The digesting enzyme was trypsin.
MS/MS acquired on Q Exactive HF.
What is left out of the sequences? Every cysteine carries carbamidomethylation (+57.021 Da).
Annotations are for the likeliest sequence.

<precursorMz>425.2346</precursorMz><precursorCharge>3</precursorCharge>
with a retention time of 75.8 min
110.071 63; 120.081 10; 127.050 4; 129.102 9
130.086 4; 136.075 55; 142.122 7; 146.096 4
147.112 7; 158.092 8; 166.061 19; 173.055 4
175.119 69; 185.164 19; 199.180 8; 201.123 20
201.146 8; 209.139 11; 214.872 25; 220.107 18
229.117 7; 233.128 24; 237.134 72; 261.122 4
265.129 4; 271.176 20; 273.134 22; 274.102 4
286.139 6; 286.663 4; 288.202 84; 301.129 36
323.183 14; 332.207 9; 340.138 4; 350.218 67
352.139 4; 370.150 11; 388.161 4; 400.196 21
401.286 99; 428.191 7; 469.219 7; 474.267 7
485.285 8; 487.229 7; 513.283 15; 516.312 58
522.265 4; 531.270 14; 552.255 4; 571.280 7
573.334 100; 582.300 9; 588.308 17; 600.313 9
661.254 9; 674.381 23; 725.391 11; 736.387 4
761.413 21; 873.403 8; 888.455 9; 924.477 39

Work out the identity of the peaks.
[(175.119, "y1"), (288.202, "y2"), (401.286, "y3"), (201.146, "y3²⁺"), (516.312, "y4"), (573.334, "y5"), (674.381, "y6"), (761.413, "y7"), (924.477, "y8"), (531.270, "y9²⁺"), (350.218, "b3"), (513.283, "b4"), (600.313, "b5"), (873.403, "b8"), (158.092, "y1-NH3"), (271.176, "y2-NH3"), (522.265, "y9-H2O²⁺"), (332.207, "b3-H2O"), (582.300, "b5-H2O"), (185.164, "a2"), (485.285, "a4"), (173.055, "internal-GD"), (201.123, "internal-DL-CO"), (209.139, "internal-VH-CO"), (229.117, "internal-DL"), (237.134, "internal-VH"), (273.134, "internal-HY-CO"), (274.102, "internal-TGD"), (286.139, "internal-GDL"), (301.129, "internal-HY"), (370.150, "internal-HYS-H2O"), (388.161, "internal-HYS"), (400.196, "internal-VHY"), (487.229, "internal-VHYS"), (110.071, "immonium H"), (136.075, "immonium Y")]

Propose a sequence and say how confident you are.
IVHYSTGDLLR
Est. probability: 99%

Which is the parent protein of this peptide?
Adenylate kinase (adk, B9L9Y8, Nautilia profundicola), residues 30 to 40.

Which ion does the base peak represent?
The m/z 573.334 peak is y5, meaning the last 5 residues (GDLLR), charge 1+.

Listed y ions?
y1, y2, y3, y4, y5, y6, y7, y8 and y9.

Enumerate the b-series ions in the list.
b3, b4, b5 and b8.